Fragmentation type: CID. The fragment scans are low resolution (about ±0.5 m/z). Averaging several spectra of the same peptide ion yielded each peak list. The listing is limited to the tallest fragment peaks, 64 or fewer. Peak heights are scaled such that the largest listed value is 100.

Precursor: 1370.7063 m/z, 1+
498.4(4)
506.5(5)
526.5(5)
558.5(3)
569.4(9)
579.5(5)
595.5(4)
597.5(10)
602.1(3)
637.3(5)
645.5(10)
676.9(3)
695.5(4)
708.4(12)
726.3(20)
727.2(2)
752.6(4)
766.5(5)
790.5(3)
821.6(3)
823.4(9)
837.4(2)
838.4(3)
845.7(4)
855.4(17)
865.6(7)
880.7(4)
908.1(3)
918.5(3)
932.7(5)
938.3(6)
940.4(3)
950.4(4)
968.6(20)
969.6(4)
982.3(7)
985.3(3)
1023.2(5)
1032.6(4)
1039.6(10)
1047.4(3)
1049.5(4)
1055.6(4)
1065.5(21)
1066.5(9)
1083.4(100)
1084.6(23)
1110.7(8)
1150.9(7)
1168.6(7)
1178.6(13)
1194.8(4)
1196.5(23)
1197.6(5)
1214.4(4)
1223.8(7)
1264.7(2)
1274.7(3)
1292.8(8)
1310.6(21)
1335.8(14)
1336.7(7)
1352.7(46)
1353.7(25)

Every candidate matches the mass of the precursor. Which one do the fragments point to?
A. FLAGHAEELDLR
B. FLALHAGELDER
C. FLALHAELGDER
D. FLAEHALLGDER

Answer: A
b and y ions matched to peaks: 13 for A, 4 for B, 4 for C and 4 for D.

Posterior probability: 99%
Fragment ions: 645.5 [y5], 1039.6 [y9], 597.5 [b6], 726.3 [b7], 855.4 [b8], 968.6 [b9], 1083.4 [b10], 1196.5 [b11], 708.4 [b7-H2O], 1065.5 [b10-H2O], 1178.6 [b11-H2O], 569.4 [a6], 1352.7 [prec-H2O], 727.2 [b7 13C], 969.6 [b9 13C], 1066.5 [b10-H2O 13C], 1084.6 [b10 13C], 1197.6 [b11 13C]